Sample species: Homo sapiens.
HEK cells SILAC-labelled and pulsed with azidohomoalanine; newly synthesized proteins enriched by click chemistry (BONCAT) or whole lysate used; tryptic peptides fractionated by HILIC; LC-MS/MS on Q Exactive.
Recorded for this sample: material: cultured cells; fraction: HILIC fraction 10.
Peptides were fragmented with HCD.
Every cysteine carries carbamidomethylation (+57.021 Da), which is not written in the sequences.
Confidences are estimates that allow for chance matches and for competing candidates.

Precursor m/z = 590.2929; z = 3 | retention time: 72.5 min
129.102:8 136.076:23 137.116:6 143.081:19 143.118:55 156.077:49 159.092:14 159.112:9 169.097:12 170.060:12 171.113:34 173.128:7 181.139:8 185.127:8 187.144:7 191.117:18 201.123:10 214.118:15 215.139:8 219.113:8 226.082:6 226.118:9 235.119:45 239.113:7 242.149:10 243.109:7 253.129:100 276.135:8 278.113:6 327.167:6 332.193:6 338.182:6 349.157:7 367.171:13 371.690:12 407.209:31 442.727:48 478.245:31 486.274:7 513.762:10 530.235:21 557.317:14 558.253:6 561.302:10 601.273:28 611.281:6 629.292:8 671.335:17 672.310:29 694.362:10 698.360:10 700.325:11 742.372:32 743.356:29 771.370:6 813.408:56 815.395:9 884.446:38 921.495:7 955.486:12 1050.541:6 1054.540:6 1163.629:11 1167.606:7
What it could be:
* LPGSSSAAAAAAAAAAYNPH [very high, 98%]
Modifications: none
Mass error: +1.6 ppm
Explained intensity: 46%
Organism: Homo sapiens
Measured neutral mass: 1767.857 Da
Fragment matches:
136.08	immonium Y
143.08	int(AA)
156.08	y1
214.12	int(AAA)
235.12	y2-H2O
253.13	y2
278.11	int(YN)
367.17	y3
530.24	y4
601.27	y5
671.34	b8
672.31	y6
742.37	b9
813.41	b10
884.45	b11
955.49	b12